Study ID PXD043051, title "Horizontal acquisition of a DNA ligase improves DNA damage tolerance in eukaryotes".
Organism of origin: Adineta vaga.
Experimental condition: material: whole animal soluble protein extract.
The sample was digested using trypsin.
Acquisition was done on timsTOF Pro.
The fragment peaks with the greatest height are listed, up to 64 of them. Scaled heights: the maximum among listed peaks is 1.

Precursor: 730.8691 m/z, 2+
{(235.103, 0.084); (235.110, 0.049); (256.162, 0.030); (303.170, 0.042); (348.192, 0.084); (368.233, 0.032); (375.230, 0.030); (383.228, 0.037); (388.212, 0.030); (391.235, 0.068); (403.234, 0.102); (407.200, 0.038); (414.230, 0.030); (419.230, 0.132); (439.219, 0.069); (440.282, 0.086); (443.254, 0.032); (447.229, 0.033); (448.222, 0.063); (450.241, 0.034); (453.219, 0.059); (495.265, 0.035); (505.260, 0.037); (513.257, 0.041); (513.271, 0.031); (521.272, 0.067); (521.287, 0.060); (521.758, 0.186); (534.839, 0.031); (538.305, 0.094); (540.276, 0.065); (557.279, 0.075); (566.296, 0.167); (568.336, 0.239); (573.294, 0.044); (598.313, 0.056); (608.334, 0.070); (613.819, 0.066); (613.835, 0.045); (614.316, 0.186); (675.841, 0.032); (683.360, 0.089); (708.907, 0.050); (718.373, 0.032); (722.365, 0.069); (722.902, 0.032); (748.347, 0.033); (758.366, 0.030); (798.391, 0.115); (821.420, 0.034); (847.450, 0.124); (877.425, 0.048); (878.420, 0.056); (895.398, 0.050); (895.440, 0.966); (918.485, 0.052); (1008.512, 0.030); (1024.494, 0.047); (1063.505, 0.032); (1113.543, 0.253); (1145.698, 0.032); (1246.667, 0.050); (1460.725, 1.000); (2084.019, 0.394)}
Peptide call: YAIAFPDDGAHKR
Match probability: 99%
Mods: none
Formula: C66H97N19O19
Calculated monoisotopic mass: 1459.7208 Da
Intensity explained: 63%
Labelled peaks:
- precursor+, 1460.725
- y(8)+, 895.440
- y(10)+, 1113.543
- y(5)+, 568.336
- y(9)++, 521.758
- b(5)+, 566.296
- b(4)+, 419.230
- y(7)+, 798.391
- AIAF internal, 403.234
- a(5)+, 538.305
- y(6)+, 683.360
- b(3)+, 348.192
- y(10)++, 557.279
- y(8)-H2O++, 439.219
- precursor-NH3++, 722.365
- a(4)+, 391.235
- y(11)++, 613.819
- y(8)++, 448.222
- y(8)-NH3+, 878.420
- b(2)+, 235.110
- y(8)-H2O+, 877.425
- y(9)-H2O+, 1024.494